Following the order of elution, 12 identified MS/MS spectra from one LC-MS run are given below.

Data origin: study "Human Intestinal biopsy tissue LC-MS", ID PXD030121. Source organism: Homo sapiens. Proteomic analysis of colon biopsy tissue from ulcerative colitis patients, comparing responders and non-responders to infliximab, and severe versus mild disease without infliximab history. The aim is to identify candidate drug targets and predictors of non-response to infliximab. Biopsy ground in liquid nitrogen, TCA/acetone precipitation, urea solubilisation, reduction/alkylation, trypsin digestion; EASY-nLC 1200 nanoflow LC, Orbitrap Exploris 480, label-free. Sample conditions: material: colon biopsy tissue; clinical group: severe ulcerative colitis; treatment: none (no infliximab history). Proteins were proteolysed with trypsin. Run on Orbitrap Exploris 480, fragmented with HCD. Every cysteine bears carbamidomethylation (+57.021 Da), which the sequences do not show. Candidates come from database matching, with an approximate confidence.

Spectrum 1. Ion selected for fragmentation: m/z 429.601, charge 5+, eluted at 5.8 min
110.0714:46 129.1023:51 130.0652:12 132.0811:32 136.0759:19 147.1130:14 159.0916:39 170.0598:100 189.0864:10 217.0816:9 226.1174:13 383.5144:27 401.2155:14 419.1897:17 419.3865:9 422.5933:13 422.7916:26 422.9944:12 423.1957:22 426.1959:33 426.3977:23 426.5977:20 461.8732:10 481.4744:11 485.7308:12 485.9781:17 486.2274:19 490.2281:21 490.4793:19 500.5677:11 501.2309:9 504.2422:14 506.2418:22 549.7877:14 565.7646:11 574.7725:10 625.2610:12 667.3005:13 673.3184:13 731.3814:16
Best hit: WDTNKVDHHTDKYENNK
Conf.: high
Backbone bonds with an ion: 6 of 16
Marked peaks: 110.0714 H immonium; 129.1023 y1-H2O+; 136.0759 Y immonium; 147.1130 y1+; 159.0916 W immonium; 383.5144 y9+++; 426.1959 precursor-NH3^5; 426.3977 precursor-NH3^5 iso1; 426.5977 precursor-NH3^5 iso2; 486.2274 y4-H2O+; 500.5677 y12+++; 504.2422 y4+; 506.2418 y8++; 565.7646 y9-H2O++; 574.7725 y9++; 667.3005 y5+

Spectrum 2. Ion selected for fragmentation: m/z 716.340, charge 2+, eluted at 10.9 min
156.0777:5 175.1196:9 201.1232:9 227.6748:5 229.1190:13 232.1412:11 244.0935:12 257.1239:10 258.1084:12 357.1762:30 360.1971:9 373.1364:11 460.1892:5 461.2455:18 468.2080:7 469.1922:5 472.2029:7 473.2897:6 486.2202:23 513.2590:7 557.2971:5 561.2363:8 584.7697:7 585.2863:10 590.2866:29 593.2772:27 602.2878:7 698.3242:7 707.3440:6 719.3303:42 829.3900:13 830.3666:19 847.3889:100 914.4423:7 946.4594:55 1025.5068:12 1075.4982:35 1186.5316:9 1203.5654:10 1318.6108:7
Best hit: LDQEVQEETQGR
Conf.: very high
Backbone bonds with an ion: 11 of 11
Marked peaks: 175.1196 y1+; 201.1232 a2+; 229.1190 b2+; 232.1412 y2+; 244.0935 int DQ; 258.1084 int QE; 357.1762 b3+; 360.1971 y3+; 373.1364 int DQE; 461.2455 y4+; 468.2080 b4-H2O+; 469.1922 b4-NH3+; 472.2029 int DQEV; 486.2202 b4+; 585.2863 b5+; 590.2866 y5+; 593.2772 y10-H2O++; 602.2878 y10++; 707.3440 precursor-H2O++; 719.3303 y6+; 829.3900 y7-H2O+; 830.3666 y7-NH3+; 847.3889 y7+; 946.4594 y8+; 1075.4982 y9+; 1186.5316 y10-NH3+; 1203.5654 y10+; 1318.6108 y11+

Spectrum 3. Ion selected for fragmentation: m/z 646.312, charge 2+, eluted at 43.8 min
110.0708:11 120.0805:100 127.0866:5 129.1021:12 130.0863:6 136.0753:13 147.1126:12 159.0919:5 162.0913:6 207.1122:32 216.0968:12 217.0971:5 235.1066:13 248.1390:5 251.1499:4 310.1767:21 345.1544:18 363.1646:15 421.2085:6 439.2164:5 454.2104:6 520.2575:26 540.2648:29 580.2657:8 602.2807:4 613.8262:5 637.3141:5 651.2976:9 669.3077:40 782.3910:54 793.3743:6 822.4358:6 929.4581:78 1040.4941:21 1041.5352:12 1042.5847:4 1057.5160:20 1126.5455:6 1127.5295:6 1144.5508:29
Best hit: FSQFLETEYK
Conf.: very high
Backbone bonds with an ion: 9 of 9
Marked peaks: 120.0805 F immonium; 129.1021 y1-H2O+; 130.0863 y1-NH3+; 136.0753 Y immonium; 147.1126 y1+; 207.1122 a2+; 216.0968 int SQ; 217.0971 b2-H2O+; 235.1066 b2+; 310.1767 y2+; 345.1544 b3-H2O+; 363.1646 b3+; 421.2085 y3-H2O+; 439.2164 y3+; 520.2575 y8-H2O++; 540.2648 y4+; 637.3141 precursor-H2O++; 651.2976 y5-H2O+; 669.3077 y5+; 782.3910 y6+; 929.4581 y7+; 1040.4941 y8-NH3+; 1057.5160 y8+; 1126.5455 y9-H2O+; 1127.5295 y9-NH3+; 1144.5508 y9+

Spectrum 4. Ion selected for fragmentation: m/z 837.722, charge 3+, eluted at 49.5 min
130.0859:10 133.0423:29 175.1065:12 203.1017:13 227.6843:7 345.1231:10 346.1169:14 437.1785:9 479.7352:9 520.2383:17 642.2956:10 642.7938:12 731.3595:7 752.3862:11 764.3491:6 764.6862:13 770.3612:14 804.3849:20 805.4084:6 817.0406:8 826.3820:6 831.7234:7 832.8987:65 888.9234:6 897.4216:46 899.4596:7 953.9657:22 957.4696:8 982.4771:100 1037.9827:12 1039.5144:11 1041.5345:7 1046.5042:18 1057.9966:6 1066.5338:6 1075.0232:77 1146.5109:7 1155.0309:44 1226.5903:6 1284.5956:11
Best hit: TTCGQGLEGPWERPPPLDESER
Conf.: high
Backbone bonds with an ion: 10 of 21
Marked peaks: 133.0423 C(cam) immonium; 175.1065 a2+; 203.1017 b2+; 345.1231 b3-H2O+; 346.1169 int CGQ; 520.2383 y4+; 770.3612 y20+++; 804.3849 y13++; 831.7234 precursor-H2O+++; 832.8987 y14++; 888.9234 y15-NH3++; 897.4216 y15++; 953.9657 y16++; 982.4771 y17++; 1037.9827 y18-NH3++; 1039.5144 y9+; 1046.5042 y18++; 1075.0232 y19++; 1146.5109 y20-NH3++; 1155.0309 y20++

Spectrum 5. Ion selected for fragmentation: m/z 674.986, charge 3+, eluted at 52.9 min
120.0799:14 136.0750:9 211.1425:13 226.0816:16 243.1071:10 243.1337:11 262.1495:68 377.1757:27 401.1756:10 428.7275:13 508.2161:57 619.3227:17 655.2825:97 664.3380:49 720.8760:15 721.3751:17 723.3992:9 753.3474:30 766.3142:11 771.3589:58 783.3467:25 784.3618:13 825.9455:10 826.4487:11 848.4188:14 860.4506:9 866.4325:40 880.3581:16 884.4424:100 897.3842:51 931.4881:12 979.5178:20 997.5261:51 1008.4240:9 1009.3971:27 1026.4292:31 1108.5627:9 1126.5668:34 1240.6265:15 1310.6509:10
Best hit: EQIREDILENQFMDSR
Conf.: very high
Backbone bonds with an ion: 9 of 15
Marked peaks: 120.0799 F immonium; 243.1071 int NQ; 243.1337 int LE; 262.1495 y2+; 377.1757 y3+; 401.1756 int RED; 508.2161 y4+; 655.2825 y5+; 753.3474 b6-H2O+; 766.3142 y6-NH3+; 771.3589 b6+; 783.3467 y6+; 866.4325 b7-H2O+; 880.3581 y7-NH3+; 884.4424 b7+; 897.3842 y7+; 979.5178 b8-H2O+; 997.5261 b8+; 1008.4240 y8-H2O+; 1009.3971 y8-NH3+; 1026.4292 y8+; 1108.5627 b9-H2O+; 1126.5668 b9+

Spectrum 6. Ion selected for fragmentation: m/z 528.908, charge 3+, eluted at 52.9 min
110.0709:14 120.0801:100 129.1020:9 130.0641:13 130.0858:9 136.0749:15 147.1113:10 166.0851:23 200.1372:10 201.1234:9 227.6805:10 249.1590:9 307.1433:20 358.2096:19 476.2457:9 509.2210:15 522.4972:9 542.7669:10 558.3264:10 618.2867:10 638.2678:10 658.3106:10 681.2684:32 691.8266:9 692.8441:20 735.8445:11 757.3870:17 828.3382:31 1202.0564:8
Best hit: LKDDWVFGDAMCK
Conf.: very high
Backbone bonds with an ion: 5 of 12
Marked peaks: 120.0801 F immonium; 129.1020 y1-H2O+; 130.0858 y1-NH3+; 147.1113 y1+; 307.1433 y2+; 509.2210 y4+; 681.2684 y6+; 757.3870 b6+; 828.3382 y7+

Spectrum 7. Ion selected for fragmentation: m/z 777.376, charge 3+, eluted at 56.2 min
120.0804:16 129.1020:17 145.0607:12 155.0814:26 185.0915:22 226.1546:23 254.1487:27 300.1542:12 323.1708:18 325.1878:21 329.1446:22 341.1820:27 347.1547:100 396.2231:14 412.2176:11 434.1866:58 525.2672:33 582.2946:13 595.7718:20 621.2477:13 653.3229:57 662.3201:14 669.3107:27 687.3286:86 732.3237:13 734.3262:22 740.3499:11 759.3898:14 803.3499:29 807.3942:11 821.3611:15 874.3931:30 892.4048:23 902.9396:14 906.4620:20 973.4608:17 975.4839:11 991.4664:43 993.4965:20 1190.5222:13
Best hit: IADYEAASAVPGVAAEQPGVSPSGS
Conf.: high
Backbone bonds with an ion: 8 of 24
Marked peaks: 145.0607 y2-H2O+; 155.0814 int PG; 185.0915 int SP; 254.1487 int VPG; 300.1542 b3+; 325.1878 int AVPG; 329.1446 y4-H2O+; 341.1820 int PGVS; 347.1547 y4+; 396.2231 int PGVAA; 434.1866 y5+; 525.2672 int PGVAAE; 669.3107 y8-H2O+; 687.3286 y8+; 734.3262 b7+; 803.3499 b8-H2O+; 821.3611 b8+; 874.3931 b9-H2O+; 892.4048 b9+; 973.4608 b10-H2O+; 991.4664 b10+

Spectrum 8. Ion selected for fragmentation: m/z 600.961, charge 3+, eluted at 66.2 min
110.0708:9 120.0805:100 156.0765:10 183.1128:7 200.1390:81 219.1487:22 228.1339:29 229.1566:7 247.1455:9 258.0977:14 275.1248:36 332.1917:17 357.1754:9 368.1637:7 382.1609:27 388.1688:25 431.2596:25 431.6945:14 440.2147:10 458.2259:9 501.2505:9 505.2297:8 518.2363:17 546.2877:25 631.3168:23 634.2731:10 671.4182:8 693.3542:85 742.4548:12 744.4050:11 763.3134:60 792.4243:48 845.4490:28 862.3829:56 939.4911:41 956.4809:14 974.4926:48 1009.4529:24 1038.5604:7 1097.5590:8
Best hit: HHPDFEVFVFDVGQK
Conf.: very high
Backbone bonds with an ion: 9 of 14
Marked peaks: 110.0708 H immonium; 120.0805 F immonium; 219.1487 int VF-CO; 247.1455 int VF; 275.1248 b2+; 332.1917 y3+; 382.1609 b6++; 431.2596 y4+; 431.6945 b7++; 505.2297 b8++; 546.2877 y5+; 634.2731 b5+; 693.3542 y6+; 763.3134 b6+; 792.4243 y7+; 862.3829 b7+; 939.4911 y8+; 1009.4529 b8+; 1038.5604 y9+

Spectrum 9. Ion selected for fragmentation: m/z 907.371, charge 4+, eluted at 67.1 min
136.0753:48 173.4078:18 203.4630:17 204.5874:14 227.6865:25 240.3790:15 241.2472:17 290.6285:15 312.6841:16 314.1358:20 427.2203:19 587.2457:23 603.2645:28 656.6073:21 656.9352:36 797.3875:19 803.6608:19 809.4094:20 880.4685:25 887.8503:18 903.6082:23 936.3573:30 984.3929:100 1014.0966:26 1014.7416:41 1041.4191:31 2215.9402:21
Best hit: TPDLCPIFCDYYNPPHECEWHYEPCGNR
Conf.: high
Backbone bonds with an ion: 7 of 27
Marked peaks: 136.0753 Y immonium; 314.1358 b3+; 427.2203 b4+; 587.2457 b5+; 603.2645 y5+; 656.6073 y15+++; 797.3875 b7+; 984.3929 y15++; 1014.0966 y23+++; 1041.4191 y16++

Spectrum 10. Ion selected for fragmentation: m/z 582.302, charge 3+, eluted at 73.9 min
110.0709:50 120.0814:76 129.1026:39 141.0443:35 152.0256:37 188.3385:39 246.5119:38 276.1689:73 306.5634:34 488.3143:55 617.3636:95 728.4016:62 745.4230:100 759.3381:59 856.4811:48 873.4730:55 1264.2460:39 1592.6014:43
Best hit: LNAAEEMLQQELLSR
Conf.: high
Backbone bonds with an ion: 5 of 14
Marked peaks: 488.3143 y4+; 617.3636 y5+; 728.4016 y6-NH3+; 745.4230 y6+; 759.3381 b7+; 873.4730 y7+

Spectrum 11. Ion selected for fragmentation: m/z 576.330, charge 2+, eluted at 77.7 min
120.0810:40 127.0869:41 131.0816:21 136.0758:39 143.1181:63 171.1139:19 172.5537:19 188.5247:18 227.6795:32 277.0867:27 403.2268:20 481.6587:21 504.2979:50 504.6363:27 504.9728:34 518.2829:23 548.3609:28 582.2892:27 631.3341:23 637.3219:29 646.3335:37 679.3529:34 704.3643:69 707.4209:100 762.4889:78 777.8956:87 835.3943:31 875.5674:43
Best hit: M(ox)ELTIFILR
Conf.: high
Backbone bonds with an ion: 3 of 8
Marked peaks: 120.0810 F immonium; 277.0867 b2+; 548.3609 y4+; 762.4889 y6+; 875.5674 y7+

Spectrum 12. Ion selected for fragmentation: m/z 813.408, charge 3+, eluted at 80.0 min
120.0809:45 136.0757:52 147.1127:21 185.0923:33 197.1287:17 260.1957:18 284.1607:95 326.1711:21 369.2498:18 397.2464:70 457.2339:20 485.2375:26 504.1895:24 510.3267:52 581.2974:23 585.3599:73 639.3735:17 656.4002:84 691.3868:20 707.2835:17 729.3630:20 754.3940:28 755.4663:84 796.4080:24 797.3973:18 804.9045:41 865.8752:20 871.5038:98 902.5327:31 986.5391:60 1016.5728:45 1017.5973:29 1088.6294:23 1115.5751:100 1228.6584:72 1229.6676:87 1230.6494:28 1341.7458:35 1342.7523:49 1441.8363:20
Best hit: AENGLLMTPCYTANFVAPEVLK
Conf.: high
Backbone bonds with an ion: 10 of 21
Marked peaks: 120.0809 F immonium; 136.0757 Y immonium; 147.1127 y1+; 260.1957 y2+; 326.1711 int PEV; 485.2375 b5+; 581.2974 b6-NH3+; 585.3599 y5+; 639.3735 y6-NH3+; 656.4002 y6+; 707.2835 int PCYTAN; 729.3630 b7+; 755.4663 y7+; 796.4080 y14-NH3++; 804.9045 y14++; 902.5327 y8+; 1016.5728 y9+